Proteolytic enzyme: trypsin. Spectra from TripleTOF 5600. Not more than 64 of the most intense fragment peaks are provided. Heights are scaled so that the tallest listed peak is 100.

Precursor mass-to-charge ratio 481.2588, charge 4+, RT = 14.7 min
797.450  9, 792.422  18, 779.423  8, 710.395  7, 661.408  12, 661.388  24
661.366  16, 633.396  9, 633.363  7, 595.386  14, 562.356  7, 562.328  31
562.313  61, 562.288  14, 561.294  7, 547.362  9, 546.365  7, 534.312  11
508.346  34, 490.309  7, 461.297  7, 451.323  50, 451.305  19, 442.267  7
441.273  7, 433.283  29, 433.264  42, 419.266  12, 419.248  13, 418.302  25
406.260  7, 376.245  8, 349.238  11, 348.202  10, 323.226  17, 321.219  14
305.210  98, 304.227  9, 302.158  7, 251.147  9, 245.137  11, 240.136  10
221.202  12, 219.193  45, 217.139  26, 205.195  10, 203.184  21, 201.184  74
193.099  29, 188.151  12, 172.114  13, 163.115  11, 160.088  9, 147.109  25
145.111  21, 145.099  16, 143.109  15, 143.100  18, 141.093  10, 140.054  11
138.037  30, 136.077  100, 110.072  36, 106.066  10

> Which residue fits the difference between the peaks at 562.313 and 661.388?
Observed 99.075, residue mass 99.068, matched to valine (V).

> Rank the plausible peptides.
(itraq8)-QEVMIGYSDSGK(itraq8)
Confidence: confident, 99%
Also possible: none found

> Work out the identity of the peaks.
- y(1), 451.323
- y(2), 508.346
- y(4), 710.395
- b(1), 433.264
- b(2), 562.313
- b(3), 661.388
- b(4), 792.422
- y(5)-H2O, 779.423
- a(2), 534.312
- a(3), 633.396
- imm. Y, 136.077
- whole tag, 305.210

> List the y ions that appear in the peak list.
y1, y2 and y4.

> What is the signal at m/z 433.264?
At m/z 433.264 the ion is b(1), which denotes the first residue (Q), charge 1+.

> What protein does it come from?
phosphoenolpyruvate carboxylase (Ahy_A07g037253, A0A445CI83), residues 614 to 625 (shared; other genes: 10).